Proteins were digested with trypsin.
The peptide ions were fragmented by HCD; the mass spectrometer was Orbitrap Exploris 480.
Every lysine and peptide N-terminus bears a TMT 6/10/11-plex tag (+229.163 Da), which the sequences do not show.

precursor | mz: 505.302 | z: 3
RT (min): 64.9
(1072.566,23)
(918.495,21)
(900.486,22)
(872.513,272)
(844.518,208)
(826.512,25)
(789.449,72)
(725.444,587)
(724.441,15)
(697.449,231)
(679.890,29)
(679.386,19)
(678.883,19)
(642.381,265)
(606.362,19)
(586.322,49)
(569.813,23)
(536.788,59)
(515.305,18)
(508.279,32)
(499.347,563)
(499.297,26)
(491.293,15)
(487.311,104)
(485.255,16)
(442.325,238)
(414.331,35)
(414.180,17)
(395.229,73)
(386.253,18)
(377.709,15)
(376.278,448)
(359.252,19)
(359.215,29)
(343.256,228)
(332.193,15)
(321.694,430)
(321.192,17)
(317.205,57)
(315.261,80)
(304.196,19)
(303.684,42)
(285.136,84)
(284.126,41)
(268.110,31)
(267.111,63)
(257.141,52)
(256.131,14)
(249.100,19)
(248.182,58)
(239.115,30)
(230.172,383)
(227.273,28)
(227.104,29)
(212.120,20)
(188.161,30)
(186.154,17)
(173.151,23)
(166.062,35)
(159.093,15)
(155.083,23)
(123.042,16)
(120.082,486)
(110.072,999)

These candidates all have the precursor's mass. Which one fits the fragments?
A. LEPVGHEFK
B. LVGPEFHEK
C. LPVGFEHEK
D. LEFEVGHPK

Answer: B

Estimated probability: 99%
Matched peaks: 110.07 = Imm-H; 725.44 = b5+; 499.35 = b3+; 120.08 = Imm-F; 376.28 = y1+; 321.69 = y3++; 230.17 = intact tag; 872.51 = b6+; 642.38 = y3+; 442.33 = b2+; 697.45 = a5+; 343.26 = b1+; 844.52 = a6+; 487.31 = y2-H2O+; 285.14 = internal-FH; 315.26 = a1+; 395.23 = y4++; 789.45 = y4+; 267.11 = internal-HE; 536.79 = y7++; 257.14 = internal-FH-CO; 586.32 = y8++; 284.13 = internal-GPE; 414.33 = a2+; 508.28 = y6++; 239.12 = internal-HE-CO; 227.10 = internal-PE; 499.30 = precursor-H2O+++; 1072.57 = y7+; 569.81 = b8++; 155.08 = internal-GP; 900.49 = y5-H2O+; 918.50 = y5+; 249.10 = internal-HE-H2O; 359.25 = y1-NH3+; 414.18 = internal-EFH